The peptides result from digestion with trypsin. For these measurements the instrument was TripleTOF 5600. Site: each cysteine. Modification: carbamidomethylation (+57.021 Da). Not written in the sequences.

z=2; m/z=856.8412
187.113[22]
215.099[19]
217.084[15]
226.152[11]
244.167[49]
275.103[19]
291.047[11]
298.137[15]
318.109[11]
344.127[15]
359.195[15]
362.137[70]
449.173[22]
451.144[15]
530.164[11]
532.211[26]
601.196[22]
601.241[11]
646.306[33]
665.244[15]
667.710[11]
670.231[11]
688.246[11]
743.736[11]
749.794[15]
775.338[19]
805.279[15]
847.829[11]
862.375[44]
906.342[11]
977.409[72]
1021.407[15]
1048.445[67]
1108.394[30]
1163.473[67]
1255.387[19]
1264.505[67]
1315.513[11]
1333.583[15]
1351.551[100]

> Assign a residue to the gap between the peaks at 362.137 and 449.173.
Observed 87.036, residue mass 87.032, matched to serine (S).

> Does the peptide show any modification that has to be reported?
Yes, it bears oxidation on M3.

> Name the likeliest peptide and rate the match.
DVM(+15.99)STDADSESEADPK
Probability: 99%

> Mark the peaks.
244.167 y2
359.195 y3
646.306 y6
775.338 y7
862.375 y8
977.409 y9
1048.445 y10
1163.473 y11
1264.505 y12
1351.551 y13
749.794 y14++
215.099 b2
362.137 b3
449.173 b4
665.244 b6
344.127 b3-H2O
532.211 b5-H2O
847.829 prec-H2O++
217.084 internal TD

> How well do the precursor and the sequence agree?
By calculation the m/z is 856.8438, which means an error of -3.0 ppm.

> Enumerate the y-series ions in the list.
y2, y3, y6, y7, y8, y9, y10, y11, y12, y13 and y14.

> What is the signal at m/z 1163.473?
At m/z 1163.473 the ion is y11, which denotes the last 11 residues (DADSESEADPK), charge 1+.

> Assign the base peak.
m/z 1351.551, ion y13, the last 13 residues (STDADSESEADPK), charge 1+.